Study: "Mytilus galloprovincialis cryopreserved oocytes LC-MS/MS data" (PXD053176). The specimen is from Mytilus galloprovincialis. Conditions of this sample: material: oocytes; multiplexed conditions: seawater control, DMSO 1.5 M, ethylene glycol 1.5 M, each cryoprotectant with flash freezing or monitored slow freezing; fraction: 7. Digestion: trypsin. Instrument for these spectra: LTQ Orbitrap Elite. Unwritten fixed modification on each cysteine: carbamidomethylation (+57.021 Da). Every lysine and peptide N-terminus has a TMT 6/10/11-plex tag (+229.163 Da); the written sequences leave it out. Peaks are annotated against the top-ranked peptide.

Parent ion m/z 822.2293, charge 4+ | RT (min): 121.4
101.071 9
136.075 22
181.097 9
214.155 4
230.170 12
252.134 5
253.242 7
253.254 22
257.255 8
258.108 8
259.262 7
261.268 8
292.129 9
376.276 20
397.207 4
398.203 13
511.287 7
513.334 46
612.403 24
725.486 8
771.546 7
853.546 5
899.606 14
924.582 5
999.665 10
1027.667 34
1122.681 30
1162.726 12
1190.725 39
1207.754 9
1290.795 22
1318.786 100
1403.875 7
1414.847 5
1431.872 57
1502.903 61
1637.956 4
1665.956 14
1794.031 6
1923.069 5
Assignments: 376.276 is y1 +K, 513.334 is y2 +H, 612.403 is y3 +V, 725.486 is y4 +I, 853.546 is y5 +Q, 924.582 is y6 +A, 1122.681 is y8 +PT, 771.546 is b3 +KLA, 899.606 is b4 +Q, 1027.667 is b5 +Q, 1190.725 is b6 +Y, 1318.786 is b7 +Q, 1431.872 is b8 +L, 1502.903 is b9 +A, 1665.956 is b10 +Y, 1794.031 is b11 +Q, 1923.069 is b12 +E, 1414.847 is b8-NH3, 999.665 is a5, 1162.726 is a6, 1290.795 is a7, 1403.875 is a8, 258.108 is QE internal, 292.129 is QY internal, 398.203 is PTAQ internal, 511.287 is PTAQI internal, 101.071 is imm(Q), 136.075 is imm(Y), 230.170 is tag ion
Top hit: KLAQQYQLAYQEQIPTAQIVHK
Assignment confidence: 99%
Formula: C142[13C]12H248N35[15N]3O40
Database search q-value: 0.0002
Protein: Proteasome subunit alpha type-2 (MGAL_10B088787, A0A8B6EMV2)
Location: 95-116
Taxon: Mytilus galloprovincialis
Precursor neutral mass: 3284.888 Da